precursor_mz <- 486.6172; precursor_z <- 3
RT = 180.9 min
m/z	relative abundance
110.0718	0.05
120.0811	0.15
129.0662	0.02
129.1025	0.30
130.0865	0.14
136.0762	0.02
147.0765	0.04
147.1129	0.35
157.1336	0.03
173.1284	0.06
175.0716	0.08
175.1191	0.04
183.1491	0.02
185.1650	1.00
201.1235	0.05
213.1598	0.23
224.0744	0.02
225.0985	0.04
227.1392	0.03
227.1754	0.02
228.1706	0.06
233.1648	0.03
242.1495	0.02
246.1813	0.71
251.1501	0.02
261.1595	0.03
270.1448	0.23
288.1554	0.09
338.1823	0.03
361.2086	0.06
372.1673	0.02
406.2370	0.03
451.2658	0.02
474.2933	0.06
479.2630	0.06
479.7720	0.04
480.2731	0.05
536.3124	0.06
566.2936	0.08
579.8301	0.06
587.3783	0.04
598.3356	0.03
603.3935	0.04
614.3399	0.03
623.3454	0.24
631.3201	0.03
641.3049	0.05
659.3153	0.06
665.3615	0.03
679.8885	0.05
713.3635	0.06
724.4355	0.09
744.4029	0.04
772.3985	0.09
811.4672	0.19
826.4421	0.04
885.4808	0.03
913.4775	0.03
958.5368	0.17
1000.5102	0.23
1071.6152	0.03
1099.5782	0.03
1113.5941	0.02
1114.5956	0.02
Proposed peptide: VISSLFSHIIDVK 0.99
Modifications: none | Formula: C68H112N16O19 | Theoretical neutral mass: 1456.8290 Da | Precursor mass error: +0.6 ppm | Share of listed intensity explained: 81% | Bond coverage: 12 of 12 | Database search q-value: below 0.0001 | Measured neutral mass: 1456.830 Da
Peak assignments: 147.11 y1, 246.18 y2, 361.21 y3, 474.29 y4, 587.38 y5, 724.44 y6, 811.47 y7, 406.24 y7(2+), 958.54 y8, 479.77 y8(2+), 1071.62 y9, 536.31 y9(2+), 579.83 y10(2+), 623.35 y11(2+), 679.89 y12(2+), 213.16 b2, 129.10 y1-H2O, 130.09 y1-NH3, 228.17 y2-H2O, 614.34 y11-H2O(2+), 185.17 a2, 147.08 internal SS-CO, 173.13 internal IS-CO, 175.07 internal SS, 201.12 internal IS, 225.10 internal SH, 227.18 internal II, 233.16 internal LF-CO, 251.15 internal HI, 261.16 internal LF, 270.14 internal ISS-H2O, 288.16 internal ISS, 338.18 internal SHI, 372.17 internal FSH, 451.27 internal SHII, 479.26 internal HIID, 110.07 imm H, 120.08 imm F

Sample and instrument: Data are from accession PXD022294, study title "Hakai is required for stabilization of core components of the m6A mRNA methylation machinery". Material from Drosophila melanogaster was analysed. Experimental condition: strain: S2R+; material: cells; genotype: control knockdown (lacZ dsRNA). Enzymatic digestion was performed using trypsin. Peptides were fragmented with HCD and the spectra were recorded on Q Exactive Plus.